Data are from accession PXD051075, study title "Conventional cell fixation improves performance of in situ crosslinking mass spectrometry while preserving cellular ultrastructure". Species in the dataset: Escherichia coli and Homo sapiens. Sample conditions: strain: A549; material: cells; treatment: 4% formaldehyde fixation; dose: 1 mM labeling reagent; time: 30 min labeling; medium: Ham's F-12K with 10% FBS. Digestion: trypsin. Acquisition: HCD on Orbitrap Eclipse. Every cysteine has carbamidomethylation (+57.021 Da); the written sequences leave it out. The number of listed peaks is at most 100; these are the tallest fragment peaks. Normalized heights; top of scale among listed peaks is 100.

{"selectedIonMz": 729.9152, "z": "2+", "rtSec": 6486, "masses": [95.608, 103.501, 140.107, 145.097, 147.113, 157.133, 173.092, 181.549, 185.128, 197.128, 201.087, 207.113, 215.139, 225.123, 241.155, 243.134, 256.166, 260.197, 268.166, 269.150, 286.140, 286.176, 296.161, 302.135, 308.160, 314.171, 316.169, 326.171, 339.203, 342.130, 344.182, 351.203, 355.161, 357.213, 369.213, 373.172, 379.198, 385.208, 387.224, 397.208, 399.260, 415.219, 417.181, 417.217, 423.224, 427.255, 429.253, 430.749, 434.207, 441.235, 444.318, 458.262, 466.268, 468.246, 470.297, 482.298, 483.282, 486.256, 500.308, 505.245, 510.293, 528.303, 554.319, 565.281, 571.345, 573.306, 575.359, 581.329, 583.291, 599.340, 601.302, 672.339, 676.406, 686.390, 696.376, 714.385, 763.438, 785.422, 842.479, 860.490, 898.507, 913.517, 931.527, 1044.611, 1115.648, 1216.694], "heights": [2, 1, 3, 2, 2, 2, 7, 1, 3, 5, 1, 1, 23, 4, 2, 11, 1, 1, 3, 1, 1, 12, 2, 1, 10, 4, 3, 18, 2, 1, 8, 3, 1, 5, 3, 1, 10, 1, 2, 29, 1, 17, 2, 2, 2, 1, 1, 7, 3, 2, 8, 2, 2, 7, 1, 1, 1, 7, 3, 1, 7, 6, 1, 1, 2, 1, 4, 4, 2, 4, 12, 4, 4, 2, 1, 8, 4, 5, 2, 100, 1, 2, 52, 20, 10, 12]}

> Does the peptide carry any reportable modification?
Yes. The peptide carries the following: propionylation on K11.

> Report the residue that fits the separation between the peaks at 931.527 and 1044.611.
The step is 113.084; leucine or isoleucine (L/I) has residue mass 113.084 and matches it.

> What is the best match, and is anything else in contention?
EITALAPSTMK(prop)IK, strong

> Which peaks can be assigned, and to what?
y1 at 147.113 | y2 at 260.197 | y3 at 444.318 | y4 at 575.359 | y5 at 676.406 | y6 at 763.438 | y7 at 860.490 | y7++ at 430.749 | y8 at 931.527 | y8++ at 466.268 | y9 at 1044.611 | y10 at 1115.648 | y11 at 1216.694 | b2 at 243.134 | b3 at 344.182 | b4 at 415.219 | b5 at 528.303 | b6 at 599.340 | y7-H2O at 842.479 | y8-H2O at 913.517 | b2-H2O at 225.123 | b3-H2O at 326.171 | b4-H2O at 397.208 | b5-H2O at 510.293 | b6-H2O at 581.329 | a2 at 215.139 | a4 at 387.224 | a5 at 500.308 | a6 at 571.345 | int(TA-CO) at 145.097 | int(AL-CO) at 157.133 | int(TA) at 173.092 | int(AL) at 185.128 | int(ALA) at 256.166 | int(ITA-H2O) at 268.166 | int(PST) at 286.140 | int(ITA) at 286.176 | int(MK(prop)) at 316.169 | int(TALA) at 357.213 | int(LAPS) at 369.213 | int(ITAL) at 399.260 | int(PSTM) at 417.181 | int(TMK(prop)) at 417.217 | int(MK(prop)I) at 429.253 | int(PSTMK(prop)) at 601.302 | int(PSTMK(prop)I) at 714.385